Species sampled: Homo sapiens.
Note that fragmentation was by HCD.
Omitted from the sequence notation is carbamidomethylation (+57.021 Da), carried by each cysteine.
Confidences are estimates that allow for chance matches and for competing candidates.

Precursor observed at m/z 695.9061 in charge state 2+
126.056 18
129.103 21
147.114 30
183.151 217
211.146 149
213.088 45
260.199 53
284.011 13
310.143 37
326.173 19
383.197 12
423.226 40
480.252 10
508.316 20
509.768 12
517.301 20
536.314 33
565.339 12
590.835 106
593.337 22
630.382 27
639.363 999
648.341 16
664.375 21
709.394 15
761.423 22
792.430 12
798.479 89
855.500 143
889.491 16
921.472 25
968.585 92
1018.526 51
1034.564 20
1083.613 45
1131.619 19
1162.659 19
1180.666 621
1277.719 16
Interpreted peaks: 147.114 = y1 | 260.199 = y2 | 517.301 = y4 | 630.382 = y5 | 798.479 = y7 | 855.500 = y8 | 968.585 = y9 | 1083.613 = y10 | 1180.666 = y11 | 590.835 = y11^2+ | 1277.719 = y12 | 639.363 = y12^2+ | 211.146 = b2 | 423.226 = b4 | 536.314 = b5 | 593.337 = b6 | 761.423 = b8 | 1131.619 = b11 | 129.103 = y1-18 | 1162.659 = y11-18 | 183.151 = a2 | 508.316 = a5 | 565.339 = a6 | 213.088 = int. PD | 310.143 = int. PPD | 326.173 = int. PDL | 383.197 = int. PDLG | 480.252 = int. PPDLG
Possible peptides:
* LPPDLGPALQELK, probability 0.99
Matched intensity: 93% | From protein: Erythroid membrane-associated protein (ERMAP, Q96PL5) | Location: 459-471 | Taxon: Homo sapiens | Observed mass: 1389.798 Da